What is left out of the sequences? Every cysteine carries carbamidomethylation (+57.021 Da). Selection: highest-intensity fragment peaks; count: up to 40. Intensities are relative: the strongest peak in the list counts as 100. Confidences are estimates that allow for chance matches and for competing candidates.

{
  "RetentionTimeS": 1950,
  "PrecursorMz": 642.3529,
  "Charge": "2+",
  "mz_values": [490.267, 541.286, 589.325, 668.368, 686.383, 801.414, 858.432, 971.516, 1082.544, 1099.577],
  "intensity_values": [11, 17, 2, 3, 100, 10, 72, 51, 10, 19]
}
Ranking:
1) AIQIGDPVSIDR (99%)
Modifications: none; Explained intensity: 100%; Bond coverage: 7 of 11; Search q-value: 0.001; Neutral mass: 1282.691 Da
Fragment matches:
y4	490.267
y5	589.325
y6	686.383
y7	801.414
y8	858.432
y9	971.516
y10	1099.577
y6-H2O	668.368
y10-NH3	1082.544
y10-H2O²⁺	541.286

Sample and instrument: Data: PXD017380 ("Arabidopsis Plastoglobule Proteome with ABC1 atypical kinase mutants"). The sample is from Arabidopsis thaliana. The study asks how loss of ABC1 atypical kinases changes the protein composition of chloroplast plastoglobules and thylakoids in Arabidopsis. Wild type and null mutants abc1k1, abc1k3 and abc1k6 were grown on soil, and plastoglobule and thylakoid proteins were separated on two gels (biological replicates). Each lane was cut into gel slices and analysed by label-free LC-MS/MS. Digest: trypsin. Mass spectrometer used: Q Exactive.